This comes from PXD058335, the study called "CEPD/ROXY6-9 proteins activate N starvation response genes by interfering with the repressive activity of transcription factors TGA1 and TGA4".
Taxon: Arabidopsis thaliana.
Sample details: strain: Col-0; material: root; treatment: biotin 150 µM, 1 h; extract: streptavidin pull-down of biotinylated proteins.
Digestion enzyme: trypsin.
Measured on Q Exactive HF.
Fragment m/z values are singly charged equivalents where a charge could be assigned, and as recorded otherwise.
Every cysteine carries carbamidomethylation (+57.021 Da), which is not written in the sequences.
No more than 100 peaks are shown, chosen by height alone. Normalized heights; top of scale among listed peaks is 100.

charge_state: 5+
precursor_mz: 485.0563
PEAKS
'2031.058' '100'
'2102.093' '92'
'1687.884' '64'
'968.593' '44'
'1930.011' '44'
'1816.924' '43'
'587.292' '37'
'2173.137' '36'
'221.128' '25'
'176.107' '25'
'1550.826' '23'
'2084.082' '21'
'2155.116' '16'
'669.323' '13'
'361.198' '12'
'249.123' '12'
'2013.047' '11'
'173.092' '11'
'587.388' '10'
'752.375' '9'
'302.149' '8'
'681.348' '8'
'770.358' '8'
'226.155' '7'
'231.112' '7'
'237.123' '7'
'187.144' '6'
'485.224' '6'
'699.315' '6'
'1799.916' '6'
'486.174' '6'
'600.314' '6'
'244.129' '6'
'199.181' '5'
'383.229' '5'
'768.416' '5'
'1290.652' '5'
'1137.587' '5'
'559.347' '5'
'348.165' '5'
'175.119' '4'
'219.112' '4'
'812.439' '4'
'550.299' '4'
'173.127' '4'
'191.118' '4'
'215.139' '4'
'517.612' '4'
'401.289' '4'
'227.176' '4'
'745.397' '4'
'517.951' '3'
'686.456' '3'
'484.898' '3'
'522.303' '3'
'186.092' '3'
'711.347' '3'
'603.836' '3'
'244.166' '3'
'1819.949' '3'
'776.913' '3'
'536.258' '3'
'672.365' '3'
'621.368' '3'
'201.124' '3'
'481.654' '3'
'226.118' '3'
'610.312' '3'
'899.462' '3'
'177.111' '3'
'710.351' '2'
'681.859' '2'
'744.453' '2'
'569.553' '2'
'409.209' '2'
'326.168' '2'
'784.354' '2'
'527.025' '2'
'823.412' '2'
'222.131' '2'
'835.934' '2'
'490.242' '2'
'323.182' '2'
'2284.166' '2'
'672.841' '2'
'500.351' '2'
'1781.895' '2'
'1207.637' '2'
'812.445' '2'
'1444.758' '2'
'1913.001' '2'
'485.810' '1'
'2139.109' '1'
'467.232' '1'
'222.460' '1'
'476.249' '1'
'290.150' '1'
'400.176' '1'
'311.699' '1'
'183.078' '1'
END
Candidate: FTAATLEHGMRPPISPKPEWR
Match confidence: 99%
Modified residues: none; Molecular formula: C110H169N31O29S; Precursor mass error: +1.2 ppm; Share of listed intensity explained: 68%; Bonds covered: 14 of 20; Precursor neutral mass: 2420.245 Da
Identified fragments:
y17 2031.058
y18 2102.093
y14 1687.884
y16 1930.011
y15 1816.924
y4 587.292
y19 2173.137
a2 221.128
y13 1550.826
y18-H2O 2084.082
y19-H2O 2155.116
y2 361.198
b2 249.123
y17-H2O 2013.047
int(TA) 173.092
b3-H2O 302.149
int(PK) 226.155
b2-H2O 231.112
int(TL-CO) 187.144
int(TAA) 244.129
y20++ 1137.587
y1 175.119
y6 812.439
int(IS-CO) 173.127
int(TL) 215.139
y13+++ 517.612
y10++ 603.836
int(IS) 201.124
p-NH3^5 481.654
int(TAA-H2O) 226.118
a2 iso1 222.131
y14-NH3++ 835.934
y3 490.242